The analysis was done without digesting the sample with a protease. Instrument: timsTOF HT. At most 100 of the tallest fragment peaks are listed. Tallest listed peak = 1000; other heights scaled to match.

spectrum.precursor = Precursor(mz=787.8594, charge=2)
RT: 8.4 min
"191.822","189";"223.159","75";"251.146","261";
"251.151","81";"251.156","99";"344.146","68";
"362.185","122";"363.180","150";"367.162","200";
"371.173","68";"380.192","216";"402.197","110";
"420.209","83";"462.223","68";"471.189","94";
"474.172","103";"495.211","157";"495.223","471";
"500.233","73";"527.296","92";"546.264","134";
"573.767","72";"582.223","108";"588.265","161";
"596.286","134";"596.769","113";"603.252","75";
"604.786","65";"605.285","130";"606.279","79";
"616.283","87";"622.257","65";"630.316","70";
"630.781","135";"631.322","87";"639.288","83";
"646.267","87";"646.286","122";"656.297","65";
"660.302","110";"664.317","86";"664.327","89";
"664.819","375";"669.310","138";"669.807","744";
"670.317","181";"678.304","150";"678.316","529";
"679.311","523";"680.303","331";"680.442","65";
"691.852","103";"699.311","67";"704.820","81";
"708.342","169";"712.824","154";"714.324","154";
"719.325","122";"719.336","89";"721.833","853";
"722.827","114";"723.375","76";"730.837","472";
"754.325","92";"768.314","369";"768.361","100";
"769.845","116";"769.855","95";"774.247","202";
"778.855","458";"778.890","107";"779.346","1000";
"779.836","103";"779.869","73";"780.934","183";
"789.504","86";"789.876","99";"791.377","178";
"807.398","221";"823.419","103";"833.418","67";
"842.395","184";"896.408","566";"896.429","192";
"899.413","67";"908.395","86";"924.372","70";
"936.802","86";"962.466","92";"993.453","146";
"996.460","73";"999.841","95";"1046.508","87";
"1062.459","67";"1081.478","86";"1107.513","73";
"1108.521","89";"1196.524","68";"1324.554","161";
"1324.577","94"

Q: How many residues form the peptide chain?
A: 14 residues.

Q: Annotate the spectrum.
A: 367.162: y3 | 679.311: y6 | 807.398: y7 | 1324.554: y12 | 719.325: y13^2 | 251.151: b2 | 380.192: b3 | 495.223: b4 | 768.314: b7 | 896.408: b8 | 993.453: b9 | 1107.513: b10 | 604.786: b11^2 | 678.316: b12^2 | 721.833: b13^2 | 362.185: b3-H2O | 669.310: b12-H2O^2 | 669.807: b12-NH3^2 | 712.824: b13-H2O^2 | 223.159: a2 | 778.855: parent-H2O^2 | 779.346: parent-NH3^2 | 402.197: int(SGEK) | 1108.521: b10 M+1

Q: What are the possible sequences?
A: HIEDSGEKPNTFSN 0.99

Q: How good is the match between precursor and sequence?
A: That is an error of +2.1 ppm, since the calculated m/z is 787.8577.